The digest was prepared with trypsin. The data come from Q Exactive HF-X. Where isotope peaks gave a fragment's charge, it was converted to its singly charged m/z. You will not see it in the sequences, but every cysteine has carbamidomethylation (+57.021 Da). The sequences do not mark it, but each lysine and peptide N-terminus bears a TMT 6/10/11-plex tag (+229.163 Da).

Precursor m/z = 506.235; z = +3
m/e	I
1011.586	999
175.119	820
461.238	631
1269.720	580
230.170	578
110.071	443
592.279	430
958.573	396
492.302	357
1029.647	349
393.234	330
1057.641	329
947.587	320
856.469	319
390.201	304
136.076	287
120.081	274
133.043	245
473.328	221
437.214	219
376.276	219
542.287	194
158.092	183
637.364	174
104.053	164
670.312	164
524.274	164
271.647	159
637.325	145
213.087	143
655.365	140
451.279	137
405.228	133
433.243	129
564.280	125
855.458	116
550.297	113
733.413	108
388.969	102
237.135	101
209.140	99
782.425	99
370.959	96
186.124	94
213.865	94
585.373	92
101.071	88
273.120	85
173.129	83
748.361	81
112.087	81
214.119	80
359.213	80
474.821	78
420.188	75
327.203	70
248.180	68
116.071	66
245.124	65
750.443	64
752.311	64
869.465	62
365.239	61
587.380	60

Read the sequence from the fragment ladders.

Precursor m/z 506.235, charge 3+, neutral mass 1515.683 Da.

y fragments, read from the C-terminus, starting with one water and one proton (19.018):
y1 175.119: +156.101 = R
y3 437.214: +262.095 = possibly D + F, or M + M
y4 550.297: +113.083 = L/I
y5 637.325: +87.028 = S
Difference between MH+ and the last y ion: 879.37 = a gap of unknown composition

b ladder (N-terminus first), start = proton (1.007):
b1 390.201: +389.194 = C(+57.02) with the terminal +229.16
b2 461.238: +71.037 = A
b3 592.279: +131.041 = M
b4 752.311: +160.032 = C(+57.02)

Between the cleavages of b 752.311 and y 637.325, by the precursor mass: 128.06 = Q

Reading, N- to C-terminus: CAMCQSL[262.095]R (unresolved stretches are given as masses). Mass does not tell L from I, so L stands for either.

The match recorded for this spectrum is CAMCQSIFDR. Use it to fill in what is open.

FD weighs 262.095, for the gap of 262.095.
Peptide mass: 1515.684 Da (calculated).

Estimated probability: 99%
Peaks accounted for: y1 (175.119); b2 (461.238); cleaved tag (230.170); b3 (592.279); b1 (390.201); immonium F (120.081); immonium C(cam) (133.043); y3 (437.214); y1-NH3 (158.092); immonium M (104.053); y5 (637.325); a2 (433.243); a3 (564.280); y4 (550.297); immonium Q (101.071); y2-NH3 (273.120); y6-NH3 (748.361); immonium R-NH3 (112.087); y3-NH3 (420.188); b4 (752.311)